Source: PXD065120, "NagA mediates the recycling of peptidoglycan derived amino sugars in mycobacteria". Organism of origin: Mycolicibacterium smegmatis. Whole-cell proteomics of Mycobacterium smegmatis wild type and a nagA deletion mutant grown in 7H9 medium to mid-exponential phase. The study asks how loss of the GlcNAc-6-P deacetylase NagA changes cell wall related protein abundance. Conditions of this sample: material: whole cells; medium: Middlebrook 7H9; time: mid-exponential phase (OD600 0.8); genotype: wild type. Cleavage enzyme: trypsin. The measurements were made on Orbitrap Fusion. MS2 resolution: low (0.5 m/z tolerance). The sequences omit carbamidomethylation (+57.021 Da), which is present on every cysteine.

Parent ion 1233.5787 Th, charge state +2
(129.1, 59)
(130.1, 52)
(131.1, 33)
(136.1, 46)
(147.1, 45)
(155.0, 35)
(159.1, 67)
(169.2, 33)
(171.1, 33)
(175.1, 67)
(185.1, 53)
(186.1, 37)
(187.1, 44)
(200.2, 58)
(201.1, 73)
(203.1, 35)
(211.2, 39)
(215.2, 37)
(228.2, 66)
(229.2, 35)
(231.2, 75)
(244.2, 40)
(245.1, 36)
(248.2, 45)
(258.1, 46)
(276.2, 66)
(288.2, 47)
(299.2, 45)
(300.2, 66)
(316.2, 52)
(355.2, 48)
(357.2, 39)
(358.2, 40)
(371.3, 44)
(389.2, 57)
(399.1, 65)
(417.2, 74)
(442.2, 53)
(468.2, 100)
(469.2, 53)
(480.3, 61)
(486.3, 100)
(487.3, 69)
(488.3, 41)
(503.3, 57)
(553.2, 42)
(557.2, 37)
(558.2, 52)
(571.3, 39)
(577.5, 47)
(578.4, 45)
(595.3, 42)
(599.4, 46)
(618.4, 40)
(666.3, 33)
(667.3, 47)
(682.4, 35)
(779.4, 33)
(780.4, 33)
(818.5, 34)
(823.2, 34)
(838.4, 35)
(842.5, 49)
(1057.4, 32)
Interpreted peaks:
  147.1 y1
  480.3 y4
  595.3 y5
  666.3 y6
  779.4 y7
  1057.4 y9
  276.2 b2
  129.1 y1-H2O
  258.1 b2-H2O
  248.2 a2
Best hit: QFGTSISDFQAVQFMLADMAMK
Posterior probability: 0.90
Mods: none | Molecular formula: C109H168N26O33S3 | Precursor error: -0.0 ppm | Cleavages seen: 7 of 21 | Protein: Probable acyl-CoA dehydrogenase fadE25 (MSMEG_1821, A0QTF4) | Order not fixed by the main ion series: Q1-F2, G3-Q13, F14-M15, M19-M21